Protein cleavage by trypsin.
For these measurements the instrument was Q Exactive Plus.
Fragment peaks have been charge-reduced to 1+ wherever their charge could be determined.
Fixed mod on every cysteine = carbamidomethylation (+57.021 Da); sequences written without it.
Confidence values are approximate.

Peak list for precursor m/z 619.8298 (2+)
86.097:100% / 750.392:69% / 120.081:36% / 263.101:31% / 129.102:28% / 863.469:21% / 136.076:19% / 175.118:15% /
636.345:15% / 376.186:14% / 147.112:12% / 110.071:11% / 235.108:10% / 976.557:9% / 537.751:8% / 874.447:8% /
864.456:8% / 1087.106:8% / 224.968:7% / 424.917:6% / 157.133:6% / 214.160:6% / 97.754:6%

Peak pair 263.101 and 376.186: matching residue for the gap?
A residue mass of 113.084, that of leucine or isoleucine (L/I), matches the observed gap of 113.085.

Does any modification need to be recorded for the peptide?
No, nothing to report.

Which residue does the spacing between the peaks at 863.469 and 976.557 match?
Gap: 113.088 | Match: leucine or isoleucine (L/I) | Residue mass: 113.084

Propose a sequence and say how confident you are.
FDLLNAQYVR
Certainty: 99%

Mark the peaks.
86.097: L/I immonium
120.081: F immonium
136.076: Y immonium
175.118: y1
235.108: a2
263.101: b2
376.186: b3
636.345: y5
750.392: y6
863.469: y7
976.557: y8

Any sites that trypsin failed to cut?
Missed sites: 0.

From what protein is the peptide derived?
Surface antigen (SAMN05444388_101477, A0A1M5GMC7), residues 517 to 526.

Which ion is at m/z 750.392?
Peak at m/z 750.392, assigned y6: the last 6 residues (NAQYVR), charge 1+.

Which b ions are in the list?
b2 and b3.